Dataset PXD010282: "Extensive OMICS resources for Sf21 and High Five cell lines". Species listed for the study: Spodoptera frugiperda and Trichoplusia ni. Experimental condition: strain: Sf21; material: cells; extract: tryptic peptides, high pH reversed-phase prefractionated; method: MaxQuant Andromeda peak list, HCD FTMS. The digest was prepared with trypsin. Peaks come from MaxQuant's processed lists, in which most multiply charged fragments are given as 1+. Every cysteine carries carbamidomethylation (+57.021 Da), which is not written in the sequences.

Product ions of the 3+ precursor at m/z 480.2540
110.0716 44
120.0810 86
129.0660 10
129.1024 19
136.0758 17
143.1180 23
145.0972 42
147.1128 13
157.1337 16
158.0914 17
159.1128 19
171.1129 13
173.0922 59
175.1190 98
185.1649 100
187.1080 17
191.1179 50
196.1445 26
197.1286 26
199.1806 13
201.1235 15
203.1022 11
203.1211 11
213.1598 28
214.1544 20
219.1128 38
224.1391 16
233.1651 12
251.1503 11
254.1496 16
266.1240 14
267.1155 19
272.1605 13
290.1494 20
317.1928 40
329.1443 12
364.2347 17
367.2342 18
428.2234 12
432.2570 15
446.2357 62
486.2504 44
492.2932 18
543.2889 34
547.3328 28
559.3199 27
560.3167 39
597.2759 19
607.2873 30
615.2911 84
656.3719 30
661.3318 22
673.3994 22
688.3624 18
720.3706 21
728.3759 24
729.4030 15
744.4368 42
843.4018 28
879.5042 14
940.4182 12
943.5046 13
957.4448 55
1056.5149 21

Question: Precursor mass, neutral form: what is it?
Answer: 1437.740 Da [(m/z − 1.00728) × 3].

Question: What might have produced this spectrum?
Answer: LLHQMQELEAAR
Certainty: firm
Close rivals: none

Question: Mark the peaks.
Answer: 175.1190 y1 | 317.1928 y3 | 446.2357 y4 | 559.3199 y5 | 688.3624 y6 | 364.2347 b3 | 492.2932 b4 | 158.0914 y1-NH3 | 428.2234 y4-H2O | 199.1806 a2 | 110.0716 immonium H

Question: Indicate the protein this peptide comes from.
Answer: Baculoviral IAP repeat-containing protein 6 isoform X1 (LOC118275459, A0A9R0DQ71, Spodoptera frugiperda), residues 1988 to 1999 (other genes whose proteins hold it: 2).

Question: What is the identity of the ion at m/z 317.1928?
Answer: That's y3 at m/z 317.1928, in other words the last 3 residues (AAR), charge 1+.

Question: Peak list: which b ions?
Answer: b3 and b4.

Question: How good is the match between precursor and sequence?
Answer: Calc. m/z 480.2539, error +0.2 ppm.